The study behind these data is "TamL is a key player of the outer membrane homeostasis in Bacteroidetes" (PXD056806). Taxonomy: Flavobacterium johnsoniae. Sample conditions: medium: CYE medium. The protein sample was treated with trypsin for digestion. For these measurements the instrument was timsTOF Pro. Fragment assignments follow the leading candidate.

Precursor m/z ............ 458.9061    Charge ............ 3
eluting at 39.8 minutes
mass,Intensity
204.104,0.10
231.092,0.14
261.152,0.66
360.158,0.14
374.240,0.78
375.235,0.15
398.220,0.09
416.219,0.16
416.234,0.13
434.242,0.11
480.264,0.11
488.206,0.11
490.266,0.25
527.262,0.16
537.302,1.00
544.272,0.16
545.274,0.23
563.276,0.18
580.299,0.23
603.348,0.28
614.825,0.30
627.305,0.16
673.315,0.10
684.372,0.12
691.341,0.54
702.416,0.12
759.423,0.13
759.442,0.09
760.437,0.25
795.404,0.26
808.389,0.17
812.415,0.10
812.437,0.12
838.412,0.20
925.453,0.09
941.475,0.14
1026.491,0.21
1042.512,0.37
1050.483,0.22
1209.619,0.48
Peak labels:
261.152 y3 +GGK
374.240 y4 +L
537.302 y5 +Y
684.372 y6 +F
812.437 y7 +Q
941.475 y8 +E
1042.512 y9 +T
434.242 b4
563.276 b5 +E
691.341 b6 +Q
838.412 b7 +F
795.404 y7-NH3
1209.619 y11-H2O
416.234 b4-H2O
545.274 b5-H2O
Possible sequences:
1) FGKTEQFYLGGK, probability 0.99
Chemical formula: C65H95N15O18; Theoretical neutral mass: 1373.6980 Da; Error: -1.1 ppm; Share of listed intensity explained: 57%; Bonds covered: 7 of 11; Protein match: Porin (SAMN05444388_101124, A0A1M5FVJ1); Location: 394-405; Taxon: Flavobacterium johnsoniae; Observed mass: 1373.696 Da; Order not shown by the fragments: F1-K3, G10-K12
Probably mixed in: SAGVLDLSR (2+), giving y3 375.235, y4 490.266, y5 603.348, y6 702.416